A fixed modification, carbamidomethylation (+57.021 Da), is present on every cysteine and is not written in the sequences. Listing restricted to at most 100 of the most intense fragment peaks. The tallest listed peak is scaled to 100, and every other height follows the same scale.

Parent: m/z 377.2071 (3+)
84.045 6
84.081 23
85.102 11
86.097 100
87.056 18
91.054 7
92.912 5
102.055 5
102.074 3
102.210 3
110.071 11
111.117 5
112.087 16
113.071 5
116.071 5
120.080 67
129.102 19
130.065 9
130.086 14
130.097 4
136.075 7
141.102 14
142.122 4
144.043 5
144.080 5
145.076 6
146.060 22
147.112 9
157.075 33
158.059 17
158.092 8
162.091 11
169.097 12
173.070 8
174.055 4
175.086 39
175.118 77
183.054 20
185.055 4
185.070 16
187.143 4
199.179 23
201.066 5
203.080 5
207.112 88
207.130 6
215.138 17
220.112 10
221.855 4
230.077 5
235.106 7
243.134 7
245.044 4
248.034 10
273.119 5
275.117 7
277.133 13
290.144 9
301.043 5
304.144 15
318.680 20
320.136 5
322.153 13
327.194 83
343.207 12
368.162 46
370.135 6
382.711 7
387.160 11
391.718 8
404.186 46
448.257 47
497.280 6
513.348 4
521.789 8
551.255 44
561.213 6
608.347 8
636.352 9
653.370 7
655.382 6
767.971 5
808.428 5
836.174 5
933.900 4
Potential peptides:
1. SFLEPGRPAR, firm
Mods: none; Chemical formula: C50H80N16O14; Explained intensity: 46%; Bond coverage: 6 of 9; Source protein: Tetraacyldisaccharide 4'-kinase (lpxK, A0A0K2GG44); Location: 2-11; Taxon: Nitrospira moscoviensis; Residues whose order the peaks leave open: P5-R7, P8-A9
Fragment assignments:
imm E-H2O	84.045
imm L/I	86.097
imm E	102.055
imm R-NH3	112.087
imm F	120.080
int. PA-CO	141.102
y1-NH3	158.092
int. PA	169.097
y1	175.118
a2	207.112
int. LE-CO	215.138
b2	235.106
int. LE	243.134
y6-NH3++	318.680
y6++	327.194
y3	343.207
y7-H2O++	382.711
y7++	391.718
y8++	448.257
y9++	521.789
y6-NH3	636.352

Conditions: The sample was sourced from Nitrospira moscoviensis. Recorded for this sample: run type: fraction series; strain: M-1; genome: NZ_CP011801.1; material: cells; medium: NOB mineral salts medium with nitrite; setting: membrane bioreactor, steady state; extract: soluble protein fraction, high pH reversed-phase fractionated; fraction: high pH fraction 4. The proteins had been digested by trypsin. Note that the instrument was Q Exactive.